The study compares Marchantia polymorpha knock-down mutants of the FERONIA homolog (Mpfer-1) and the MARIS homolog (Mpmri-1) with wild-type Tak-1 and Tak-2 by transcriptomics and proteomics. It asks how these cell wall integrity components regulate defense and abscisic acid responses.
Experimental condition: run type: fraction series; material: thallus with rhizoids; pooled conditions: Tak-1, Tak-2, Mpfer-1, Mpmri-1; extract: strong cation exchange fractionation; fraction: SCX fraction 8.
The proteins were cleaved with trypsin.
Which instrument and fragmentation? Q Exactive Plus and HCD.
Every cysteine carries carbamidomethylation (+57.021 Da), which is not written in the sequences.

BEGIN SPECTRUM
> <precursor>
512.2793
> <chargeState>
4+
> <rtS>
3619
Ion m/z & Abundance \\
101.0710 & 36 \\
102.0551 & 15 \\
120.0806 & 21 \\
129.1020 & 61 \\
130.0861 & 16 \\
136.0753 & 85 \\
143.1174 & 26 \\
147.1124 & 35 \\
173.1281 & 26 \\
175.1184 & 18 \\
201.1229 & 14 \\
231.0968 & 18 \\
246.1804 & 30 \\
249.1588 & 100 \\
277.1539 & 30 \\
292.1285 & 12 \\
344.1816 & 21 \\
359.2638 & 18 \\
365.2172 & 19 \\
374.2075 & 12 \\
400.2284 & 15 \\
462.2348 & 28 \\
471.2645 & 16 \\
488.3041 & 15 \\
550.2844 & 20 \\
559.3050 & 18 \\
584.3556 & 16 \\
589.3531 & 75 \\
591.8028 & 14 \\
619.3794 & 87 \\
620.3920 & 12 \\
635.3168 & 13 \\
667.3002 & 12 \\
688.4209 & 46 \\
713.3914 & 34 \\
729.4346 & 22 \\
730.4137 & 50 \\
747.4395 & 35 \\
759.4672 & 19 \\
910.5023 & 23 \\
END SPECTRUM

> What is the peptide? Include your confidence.
KVTETPKDAETSAVTELVK
Chance of being right: 99%

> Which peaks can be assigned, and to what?
102.0551 → immonium E
129.1020 → y1-H2O
130.0861 → y1-NH3
147.1124 → y1
246.1804 → y2
344.1816 → int(TEL)
359.2638 → y3
488.3041 → y4
550.2844 → b10^2+
559.3050 → b5
589.3531 → y5
591.8028 → b11-H2O^2+
635.3168 → b12-H2O^2+
688.4209 → y6

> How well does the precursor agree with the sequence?
m/z calculated: 512.2796. Resulting error: -0.5 ppm.

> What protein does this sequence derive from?
CRAL-TRIO domain-containing protein (AXG93_725s1190, A0A176WE05), residues 177 to 195.

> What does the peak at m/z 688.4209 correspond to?
The peak at m/z 688.4209 is assigned to y6, which represents the last 6 residues (VTELVK), charge 1+.

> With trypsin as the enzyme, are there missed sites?
Missed after K1 and K7; count 2.